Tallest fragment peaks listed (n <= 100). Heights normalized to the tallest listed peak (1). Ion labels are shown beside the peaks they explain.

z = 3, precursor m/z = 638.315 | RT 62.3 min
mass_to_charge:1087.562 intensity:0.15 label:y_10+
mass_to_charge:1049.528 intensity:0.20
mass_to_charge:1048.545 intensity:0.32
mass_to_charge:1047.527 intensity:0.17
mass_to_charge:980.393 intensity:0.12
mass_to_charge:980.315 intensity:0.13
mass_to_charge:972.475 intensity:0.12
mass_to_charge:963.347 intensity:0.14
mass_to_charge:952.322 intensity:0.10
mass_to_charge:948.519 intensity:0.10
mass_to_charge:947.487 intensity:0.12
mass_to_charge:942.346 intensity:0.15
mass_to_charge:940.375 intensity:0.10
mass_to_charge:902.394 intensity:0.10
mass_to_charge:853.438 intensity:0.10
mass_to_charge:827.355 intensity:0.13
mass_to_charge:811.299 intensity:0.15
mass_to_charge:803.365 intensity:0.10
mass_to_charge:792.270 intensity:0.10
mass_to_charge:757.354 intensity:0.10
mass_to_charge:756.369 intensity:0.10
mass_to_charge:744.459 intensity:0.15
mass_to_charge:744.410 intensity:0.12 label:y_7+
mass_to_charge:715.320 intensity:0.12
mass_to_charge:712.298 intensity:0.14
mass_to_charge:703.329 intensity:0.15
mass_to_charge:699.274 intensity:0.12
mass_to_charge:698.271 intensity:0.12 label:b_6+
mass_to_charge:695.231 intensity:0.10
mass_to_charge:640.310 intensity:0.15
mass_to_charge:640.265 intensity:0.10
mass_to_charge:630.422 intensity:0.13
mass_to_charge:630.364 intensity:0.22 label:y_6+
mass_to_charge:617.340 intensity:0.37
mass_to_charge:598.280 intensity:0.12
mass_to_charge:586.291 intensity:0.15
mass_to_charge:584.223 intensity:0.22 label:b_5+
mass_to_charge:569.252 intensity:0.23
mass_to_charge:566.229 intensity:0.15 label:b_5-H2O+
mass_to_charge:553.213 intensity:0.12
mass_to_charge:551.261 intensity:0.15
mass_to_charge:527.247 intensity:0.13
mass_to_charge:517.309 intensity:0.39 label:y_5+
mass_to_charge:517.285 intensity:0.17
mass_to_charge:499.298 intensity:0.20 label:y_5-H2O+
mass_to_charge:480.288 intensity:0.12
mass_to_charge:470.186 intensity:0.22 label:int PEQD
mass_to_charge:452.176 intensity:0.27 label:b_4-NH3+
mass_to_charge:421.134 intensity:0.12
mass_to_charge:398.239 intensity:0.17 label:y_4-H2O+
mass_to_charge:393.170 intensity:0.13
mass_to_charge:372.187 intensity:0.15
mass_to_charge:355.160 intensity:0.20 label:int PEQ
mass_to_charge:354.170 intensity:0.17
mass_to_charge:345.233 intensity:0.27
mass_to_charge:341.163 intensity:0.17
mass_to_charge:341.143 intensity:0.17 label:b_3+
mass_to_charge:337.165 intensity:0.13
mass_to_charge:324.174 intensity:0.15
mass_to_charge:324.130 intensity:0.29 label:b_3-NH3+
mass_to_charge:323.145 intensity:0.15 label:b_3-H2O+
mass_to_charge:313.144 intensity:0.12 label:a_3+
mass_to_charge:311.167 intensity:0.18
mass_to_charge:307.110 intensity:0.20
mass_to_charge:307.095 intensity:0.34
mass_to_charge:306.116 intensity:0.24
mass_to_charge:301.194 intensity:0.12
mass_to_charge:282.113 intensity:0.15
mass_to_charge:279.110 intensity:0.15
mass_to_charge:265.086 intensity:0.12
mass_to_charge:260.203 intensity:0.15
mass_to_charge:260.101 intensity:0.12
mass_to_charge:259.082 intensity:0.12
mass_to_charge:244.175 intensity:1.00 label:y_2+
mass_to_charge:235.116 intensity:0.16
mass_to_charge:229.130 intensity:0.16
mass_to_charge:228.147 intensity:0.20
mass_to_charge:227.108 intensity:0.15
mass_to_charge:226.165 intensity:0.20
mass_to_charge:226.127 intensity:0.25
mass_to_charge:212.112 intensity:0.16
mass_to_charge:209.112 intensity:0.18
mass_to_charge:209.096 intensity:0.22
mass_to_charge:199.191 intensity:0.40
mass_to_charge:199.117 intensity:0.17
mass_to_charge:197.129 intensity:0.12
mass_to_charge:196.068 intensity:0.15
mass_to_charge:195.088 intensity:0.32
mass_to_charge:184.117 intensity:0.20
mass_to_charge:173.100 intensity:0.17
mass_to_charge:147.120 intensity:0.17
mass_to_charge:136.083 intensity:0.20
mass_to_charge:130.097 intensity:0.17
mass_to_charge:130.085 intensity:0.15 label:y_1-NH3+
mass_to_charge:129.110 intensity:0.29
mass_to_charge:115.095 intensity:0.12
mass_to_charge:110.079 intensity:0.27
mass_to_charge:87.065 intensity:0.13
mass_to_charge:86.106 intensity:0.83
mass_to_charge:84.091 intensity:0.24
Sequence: NPEQDNKDDLNITATPK
Certainty: very high, 99%
Next best: none close
Modifications: none
Formula: C79H129N23O32
Calculated mass: 1911.9174 Da
Explained intensity: 23%
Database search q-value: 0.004
Observed mass: 1911.923 Da

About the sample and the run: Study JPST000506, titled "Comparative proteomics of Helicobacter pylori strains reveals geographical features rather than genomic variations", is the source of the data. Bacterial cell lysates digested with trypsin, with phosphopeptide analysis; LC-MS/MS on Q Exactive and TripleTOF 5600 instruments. Sample details: organism: Helicobacter pylori. The peptides result from digestion with trypsin.